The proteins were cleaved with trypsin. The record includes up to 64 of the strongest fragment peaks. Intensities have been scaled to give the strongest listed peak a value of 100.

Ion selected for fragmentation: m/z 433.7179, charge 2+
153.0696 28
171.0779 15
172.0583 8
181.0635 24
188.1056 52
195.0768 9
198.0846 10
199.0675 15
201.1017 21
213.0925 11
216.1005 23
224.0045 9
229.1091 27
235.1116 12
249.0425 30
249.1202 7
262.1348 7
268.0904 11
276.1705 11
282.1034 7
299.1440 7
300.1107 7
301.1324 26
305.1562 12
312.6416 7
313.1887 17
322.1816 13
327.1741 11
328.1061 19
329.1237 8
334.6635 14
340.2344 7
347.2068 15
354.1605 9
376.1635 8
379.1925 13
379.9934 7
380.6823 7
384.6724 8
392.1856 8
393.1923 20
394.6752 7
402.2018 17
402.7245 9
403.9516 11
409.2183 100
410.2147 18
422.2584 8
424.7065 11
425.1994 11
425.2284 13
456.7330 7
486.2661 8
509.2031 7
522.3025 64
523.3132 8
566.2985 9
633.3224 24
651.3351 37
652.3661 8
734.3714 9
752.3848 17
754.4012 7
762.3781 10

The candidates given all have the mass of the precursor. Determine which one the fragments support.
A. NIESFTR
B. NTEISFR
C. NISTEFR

Select B (NTEISFR).

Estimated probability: 0.99
Interpreted peaks: a2 at 188.1056; b2-H2O at 198.0846; b2-NH3 at 199.0675; b2 at 216.1005; y2-NH3 at 305.1562; y2 at 322.1816; b3-NH3 at 328.1061; y3-NH3 at 392.1856; y3 at 409.2183; y3+i at 410.2147; parent-H2O^2 at 424.7065; parent-NH3^2 at 425.1994; y4 at 522.3025; y4+i at 523.3132; y5-H2O at 633.3224; y5 at 651.3351; y6-H2O at 734.3714; y6 at 752.3848